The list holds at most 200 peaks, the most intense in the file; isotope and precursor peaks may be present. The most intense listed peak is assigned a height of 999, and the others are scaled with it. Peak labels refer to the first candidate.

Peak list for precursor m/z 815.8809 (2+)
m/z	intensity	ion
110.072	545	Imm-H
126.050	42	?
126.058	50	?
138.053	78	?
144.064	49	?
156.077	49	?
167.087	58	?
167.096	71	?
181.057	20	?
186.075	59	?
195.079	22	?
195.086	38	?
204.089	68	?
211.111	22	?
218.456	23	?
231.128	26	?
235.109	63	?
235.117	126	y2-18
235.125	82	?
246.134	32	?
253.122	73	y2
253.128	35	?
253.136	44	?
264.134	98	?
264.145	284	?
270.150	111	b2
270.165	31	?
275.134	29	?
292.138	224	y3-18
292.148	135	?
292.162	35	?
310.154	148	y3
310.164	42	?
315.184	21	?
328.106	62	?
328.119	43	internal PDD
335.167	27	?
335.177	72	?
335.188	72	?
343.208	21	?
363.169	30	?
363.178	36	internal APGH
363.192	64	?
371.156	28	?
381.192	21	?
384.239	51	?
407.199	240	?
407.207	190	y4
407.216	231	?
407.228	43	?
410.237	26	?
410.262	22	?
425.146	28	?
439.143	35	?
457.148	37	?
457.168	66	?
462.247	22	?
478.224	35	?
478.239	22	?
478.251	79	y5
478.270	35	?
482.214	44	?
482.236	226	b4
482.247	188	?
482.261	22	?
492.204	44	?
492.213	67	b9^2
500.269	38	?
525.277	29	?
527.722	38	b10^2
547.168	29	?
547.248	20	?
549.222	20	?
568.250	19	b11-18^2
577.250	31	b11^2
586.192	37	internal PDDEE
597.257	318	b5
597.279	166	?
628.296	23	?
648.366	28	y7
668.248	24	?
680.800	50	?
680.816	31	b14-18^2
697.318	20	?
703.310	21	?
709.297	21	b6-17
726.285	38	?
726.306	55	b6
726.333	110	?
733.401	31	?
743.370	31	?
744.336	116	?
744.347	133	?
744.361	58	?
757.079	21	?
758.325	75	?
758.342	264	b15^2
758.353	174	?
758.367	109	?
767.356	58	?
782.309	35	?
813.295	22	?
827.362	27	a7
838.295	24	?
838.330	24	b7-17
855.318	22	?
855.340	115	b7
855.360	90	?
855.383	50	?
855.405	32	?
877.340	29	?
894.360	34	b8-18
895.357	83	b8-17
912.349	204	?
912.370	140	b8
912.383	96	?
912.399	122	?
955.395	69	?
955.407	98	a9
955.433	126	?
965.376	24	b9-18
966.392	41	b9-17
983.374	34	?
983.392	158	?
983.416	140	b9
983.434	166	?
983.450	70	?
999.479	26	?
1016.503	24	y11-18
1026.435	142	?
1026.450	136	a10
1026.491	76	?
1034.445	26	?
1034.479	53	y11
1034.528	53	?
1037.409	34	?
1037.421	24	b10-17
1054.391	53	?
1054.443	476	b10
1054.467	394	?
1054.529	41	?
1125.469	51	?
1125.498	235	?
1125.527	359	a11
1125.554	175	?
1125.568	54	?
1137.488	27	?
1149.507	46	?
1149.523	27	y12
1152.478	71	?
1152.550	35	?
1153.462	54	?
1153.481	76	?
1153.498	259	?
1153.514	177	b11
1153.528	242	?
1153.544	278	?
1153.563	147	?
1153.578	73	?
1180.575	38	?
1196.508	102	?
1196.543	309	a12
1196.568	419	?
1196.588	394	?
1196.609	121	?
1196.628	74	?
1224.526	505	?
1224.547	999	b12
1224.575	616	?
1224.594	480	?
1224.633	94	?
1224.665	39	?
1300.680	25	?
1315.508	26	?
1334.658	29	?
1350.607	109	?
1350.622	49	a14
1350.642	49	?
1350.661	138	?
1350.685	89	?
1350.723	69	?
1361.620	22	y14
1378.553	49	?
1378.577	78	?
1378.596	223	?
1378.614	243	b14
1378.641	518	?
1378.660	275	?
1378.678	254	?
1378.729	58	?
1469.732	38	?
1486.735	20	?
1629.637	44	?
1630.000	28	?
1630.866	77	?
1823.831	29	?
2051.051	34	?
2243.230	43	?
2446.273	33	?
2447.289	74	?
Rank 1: (ac)-ARPDDEEGAAVAPGHP
P(correct): 99%
Monoisotopic mass: 1629.7383 Da; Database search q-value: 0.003; From protein: Choline/ethanolamine transporter FLVCR1 (FLVCR1, Q9Y5Y0); Protein positions: 2-17; Species: Homo sapiens

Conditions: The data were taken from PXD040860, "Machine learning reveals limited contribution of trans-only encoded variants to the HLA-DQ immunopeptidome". The sample material stems from Homo sapiens. Sample details: run type: fraction series; strain: IHW09013; material: HLA-homozygous B lymphoblastoid cells; medium: RPMI with 15% fetal bovine serum and sodium pyruvate; extract: HLA-DQ-bound peptides (SPVL3 antibody affinity eluate); fraction: RP-HPLC fraction 16. A protease was not used on the sample before the peptides were measured. Data were collected on TripleTOF 5600.